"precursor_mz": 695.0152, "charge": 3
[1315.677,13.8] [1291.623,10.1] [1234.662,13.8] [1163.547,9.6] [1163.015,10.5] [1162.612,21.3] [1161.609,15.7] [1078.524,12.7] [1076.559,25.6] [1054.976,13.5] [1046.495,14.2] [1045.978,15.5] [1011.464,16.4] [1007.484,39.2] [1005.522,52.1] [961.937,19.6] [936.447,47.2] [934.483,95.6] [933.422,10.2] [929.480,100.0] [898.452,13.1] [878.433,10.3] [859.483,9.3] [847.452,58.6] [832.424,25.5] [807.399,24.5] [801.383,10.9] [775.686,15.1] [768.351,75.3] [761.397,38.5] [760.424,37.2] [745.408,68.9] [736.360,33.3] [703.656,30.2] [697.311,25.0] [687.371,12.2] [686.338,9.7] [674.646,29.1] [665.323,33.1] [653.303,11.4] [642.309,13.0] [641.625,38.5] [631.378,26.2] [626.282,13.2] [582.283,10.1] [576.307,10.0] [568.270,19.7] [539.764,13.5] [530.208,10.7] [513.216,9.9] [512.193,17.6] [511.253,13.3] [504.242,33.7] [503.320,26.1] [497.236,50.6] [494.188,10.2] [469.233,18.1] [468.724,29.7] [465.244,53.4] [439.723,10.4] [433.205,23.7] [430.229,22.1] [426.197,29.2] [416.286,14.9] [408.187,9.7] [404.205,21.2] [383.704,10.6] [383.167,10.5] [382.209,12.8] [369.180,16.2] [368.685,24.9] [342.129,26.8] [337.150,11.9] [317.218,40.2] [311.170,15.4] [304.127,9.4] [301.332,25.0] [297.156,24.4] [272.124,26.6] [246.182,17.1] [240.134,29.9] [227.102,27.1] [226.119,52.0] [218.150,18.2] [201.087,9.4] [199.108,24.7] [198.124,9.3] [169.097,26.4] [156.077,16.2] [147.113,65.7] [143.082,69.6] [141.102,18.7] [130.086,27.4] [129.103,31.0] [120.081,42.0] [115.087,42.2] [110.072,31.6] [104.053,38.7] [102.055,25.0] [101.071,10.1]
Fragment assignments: 101.071: imm. Q | 102.055: imm. E | 115.087: a2 | 129.103: y1-18 | 130.086: y1-17 | 143.082: b2 | 147.113: y1 | 240.134: internal-APA | 246.182: y2 | 272.124: b3 | 297.156: internal-PQA | 311.170: internal-APAA | 317.218: y3 | 369.180: b4 | 382.209: internal-PAAAA | 416.286: y4 | 426.197: internal-AEPQ | 497.236: b5 | 503.320: y5 | 568.270: b6 | 631.378: y6 | 697.311: b7 | 760.424: y7 | 768.351: b8 | 847.452: y8 | 934.483: y9 | 936.447: b10 | 1005.522: y10 | 1007.484: b11 | 1076.559: y11 | 1078.524: b12 | 1315.677: y14
Rank 1: AAEPQAEAPAAAASSEQSVAVK
Certainty: 99%
PTMs: none
Chemical formula: C87H143N25O34
Calculated monoisotopic mass: 2082.0229 Da
Error: +0.4 ppm
Intensity explained: 43%
Bond coverage: 19 of 21
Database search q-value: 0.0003
From protein: Brain acid soluble protein 1 (Basp1, Q91XV3)
Neutral mass: 2082.024 Da
Termini: one end was not made by the enzyme
Residues the ladder does not order: P9-A10

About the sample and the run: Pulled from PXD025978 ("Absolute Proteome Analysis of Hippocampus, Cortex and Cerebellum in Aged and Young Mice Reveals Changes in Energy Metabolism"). The specimen is from Mus musculus. Recorded for this sample: strain: C57BL/10J; extract: SDS lysate, MED FASP LysC and trypsin digest. Cleavage enzyme: trypsin. Tandem mass spectra were obtained on Q Exactive HF by means of HCD fragmentation.